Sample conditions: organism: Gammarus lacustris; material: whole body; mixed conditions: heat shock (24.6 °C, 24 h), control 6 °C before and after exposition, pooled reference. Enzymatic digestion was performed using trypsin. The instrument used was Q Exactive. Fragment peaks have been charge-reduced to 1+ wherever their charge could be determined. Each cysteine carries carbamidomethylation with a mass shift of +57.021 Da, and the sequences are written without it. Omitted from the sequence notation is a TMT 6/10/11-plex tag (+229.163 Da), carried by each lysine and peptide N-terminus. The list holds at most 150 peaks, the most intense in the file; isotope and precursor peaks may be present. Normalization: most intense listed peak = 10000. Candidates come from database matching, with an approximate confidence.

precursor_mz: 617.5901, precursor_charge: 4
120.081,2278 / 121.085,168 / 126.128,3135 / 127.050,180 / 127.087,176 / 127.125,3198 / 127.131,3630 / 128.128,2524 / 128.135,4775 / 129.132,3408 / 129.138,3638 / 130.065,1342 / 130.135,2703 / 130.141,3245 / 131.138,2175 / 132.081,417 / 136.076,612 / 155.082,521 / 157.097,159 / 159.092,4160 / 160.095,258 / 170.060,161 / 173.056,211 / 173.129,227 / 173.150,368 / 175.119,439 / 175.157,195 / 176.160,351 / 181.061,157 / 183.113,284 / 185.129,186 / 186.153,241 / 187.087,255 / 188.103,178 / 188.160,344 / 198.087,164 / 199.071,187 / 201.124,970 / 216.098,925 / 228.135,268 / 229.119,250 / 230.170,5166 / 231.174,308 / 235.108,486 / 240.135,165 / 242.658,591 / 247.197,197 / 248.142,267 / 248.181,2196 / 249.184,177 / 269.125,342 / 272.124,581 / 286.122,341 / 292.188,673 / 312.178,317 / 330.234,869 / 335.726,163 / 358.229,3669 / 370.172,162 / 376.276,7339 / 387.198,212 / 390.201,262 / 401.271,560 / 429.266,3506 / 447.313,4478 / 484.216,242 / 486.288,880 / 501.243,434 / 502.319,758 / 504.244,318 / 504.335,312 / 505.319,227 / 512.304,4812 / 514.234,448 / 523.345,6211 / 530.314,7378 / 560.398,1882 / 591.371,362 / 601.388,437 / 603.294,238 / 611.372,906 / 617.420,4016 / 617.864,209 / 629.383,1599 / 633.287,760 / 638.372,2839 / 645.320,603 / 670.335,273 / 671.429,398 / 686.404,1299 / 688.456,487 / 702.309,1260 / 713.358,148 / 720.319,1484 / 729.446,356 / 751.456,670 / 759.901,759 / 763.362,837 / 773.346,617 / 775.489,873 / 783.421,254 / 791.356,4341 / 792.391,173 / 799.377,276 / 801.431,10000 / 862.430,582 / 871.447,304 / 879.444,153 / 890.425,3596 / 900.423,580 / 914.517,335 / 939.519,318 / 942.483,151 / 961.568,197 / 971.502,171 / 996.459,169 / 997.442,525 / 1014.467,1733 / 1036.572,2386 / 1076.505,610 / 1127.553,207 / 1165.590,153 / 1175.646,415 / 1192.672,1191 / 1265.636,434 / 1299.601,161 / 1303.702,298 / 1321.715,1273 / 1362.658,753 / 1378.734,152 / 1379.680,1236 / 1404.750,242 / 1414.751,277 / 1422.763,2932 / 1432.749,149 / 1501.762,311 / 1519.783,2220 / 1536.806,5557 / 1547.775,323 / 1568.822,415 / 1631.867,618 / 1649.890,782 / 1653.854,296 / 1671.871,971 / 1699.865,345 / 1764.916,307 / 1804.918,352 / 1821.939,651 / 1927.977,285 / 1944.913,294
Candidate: QATVGDINTERPGM[Oxidation]LDFK picked at isotope +1, weak; or QATVGDINTERP[Oxidation]GMLDFK picked at isotope +1, very weak
The peaks do not settle the modification site.
Measured neutral mass: 2466.331 Da (M+1 peak)
Fragment assignments, taking the likeliest candidate: 801.431 [b6+] | 530.314 [b3+] | 376.276 [y1+] | 523.345 [y2+] | 230.170 [tag ion] | 512.304 [b3-H2O+] | 128.135 [reporter ion] | 358.229 [b1+] | 129.138 [reporter ion] | 127.131 [reporter ion] | 429.266 [b2+] | 129.132 [reporter ion] | 130.141 [reporter ion] | 127.125 [reporter ion] | 126.128 [reporter ion] | 638.372 [y3+] | 130.135 [reporter ion] | 128.128 [reporter ion] | 120.081 [imm. F] | 131.138 [reporter ion] | 629.383 [b4+] | 686.404 [b5+] | 201.124 [int(TV)] | 216.098 [int(NT)] | 611.372 [b4-H2O+] | 330.234 [a1+] | 502.319 [a3+] | 751.456 [y4+] | 272.124 [int(VGD)] | 401.271 [a2+] | 155.082 [int(PG)] | 601.388 [a4+] | 501.243 [int(NTER)] | 1568.822 [b13+] | 914.517 [b7+] | 231.174 [tag ion 13C] | 183.113 [int(TV-H2O)] | 1414.751 [b11+] | 228.135 [int(IN)] | 783.421 [b6-H2O+] | 229.119 [int(DI)] | 173.129 [int(TV-CO)] | 387.198 [int(TER)] | 173.056 [int(GD)] | 188.103 [int(NT-CO)] | 127.087 [int(PG-CO)] | 121.085 [imm. F 13C] | 198.087 [int(NT-H2O)] | 157.097 [int(VG)]